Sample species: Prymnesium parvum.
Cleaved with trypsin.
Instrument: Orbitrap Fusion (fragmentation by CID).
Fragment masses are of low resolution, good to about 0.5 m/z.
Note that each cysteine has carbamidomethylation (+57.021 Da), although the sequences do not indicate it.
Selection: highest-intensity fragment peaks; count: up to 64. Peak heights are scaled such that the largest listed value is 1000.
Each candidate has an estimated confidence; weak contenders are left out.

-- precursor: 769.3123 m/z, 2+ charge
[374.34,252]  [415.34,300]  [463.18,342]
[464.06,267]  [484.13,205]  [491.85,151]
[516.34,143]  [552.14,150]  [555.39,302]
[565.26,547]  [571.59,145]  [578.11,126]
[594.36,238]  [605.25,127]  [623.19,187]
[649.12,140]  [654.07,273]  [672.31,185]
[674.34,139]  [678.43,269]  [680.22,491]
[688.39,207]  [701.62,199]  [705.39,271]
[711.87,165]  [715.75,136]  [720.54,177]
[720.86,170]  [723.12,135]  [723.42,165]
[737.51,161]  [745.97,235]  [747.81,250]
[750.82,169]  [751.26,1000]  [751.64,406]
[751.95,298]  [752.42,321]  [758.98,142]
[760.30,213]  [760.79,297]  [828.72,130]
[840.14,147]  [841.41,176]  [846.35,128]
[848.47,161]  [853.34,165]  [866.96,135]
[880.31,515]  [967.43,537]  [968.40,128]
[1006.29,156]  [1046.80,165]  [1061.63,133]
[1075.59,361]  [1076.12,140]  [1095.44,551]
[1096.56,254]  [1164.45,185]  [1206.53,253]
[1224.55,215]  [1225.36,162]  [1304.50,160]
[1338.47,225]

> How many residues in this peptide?
The peptide is 14 residues long.

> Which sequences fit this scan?
1) AQNEQSEADDTDSK: 99%

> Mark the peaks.
y9 2+ 484.13 | y5 565.26 | y6 680.22 | y7 751.26 | parent-H2O 2+ 760.30 | y8 880.31 | y9 967.43 | y9 iso1 968.40 | y10 1095.44 | y10 iso1 1096.56 | y11 1224.55 | y11 iso1 1225.36 | b12 1304.50 | y12 1338.47

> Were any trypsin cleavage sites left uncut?
Zero.

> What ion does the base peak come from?
m/z 751.26 = y7; the last 7 residues (ADDTDSK), charge 1+.

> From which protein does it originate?
Homeobox domain-containing protein (AB1Y20_016088, A0AB34K234), residues 343 to 356.